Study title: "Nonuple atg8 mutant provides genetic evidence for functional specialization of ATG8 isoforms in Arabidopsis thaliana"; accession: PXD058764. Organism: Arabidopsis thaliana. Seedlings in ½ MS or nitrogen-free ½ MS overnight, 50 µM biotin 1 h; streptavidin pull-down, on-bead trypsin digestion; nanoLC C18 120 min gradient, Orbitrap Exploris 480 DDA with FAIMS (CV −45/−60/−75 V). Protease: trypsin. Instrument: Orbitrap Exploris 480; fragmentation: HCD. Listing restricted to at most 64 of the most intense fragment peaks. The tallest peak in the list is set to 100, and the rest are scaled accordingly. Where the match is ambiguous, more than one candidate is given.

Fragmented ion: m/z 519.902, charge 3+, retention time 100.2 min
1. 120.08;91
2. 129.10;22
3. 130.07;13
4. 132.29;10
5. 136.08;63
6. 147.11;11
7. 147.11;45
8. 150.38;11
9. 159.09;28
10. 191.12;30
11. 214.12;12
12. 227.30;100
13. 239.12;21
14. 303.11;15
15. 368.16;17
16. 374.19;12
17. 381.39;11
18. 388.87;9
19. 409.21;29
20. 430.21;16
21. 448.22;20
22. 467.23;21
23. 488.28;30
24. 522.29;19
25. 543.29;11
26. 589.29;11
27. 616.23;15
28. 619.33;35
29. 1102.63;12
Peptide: THEVC[Methylthio]FSWIFDK [very high, 99%]
Modified residues: methylthio (MMTS) blocking on C5; Elemental formula: C72H100N16O19S2; Bonds covered: 7 of 11
Ion assignments:
ion	m/z
y(1)	147.11
y(3)	409.21
y(4)	522.29
b(2)	239.12
b(3)	368.16
b(4)	467.23
b(5)	616.23
y(1)-H2O	129.10
imm(F)	120.08
imm(W)	159.09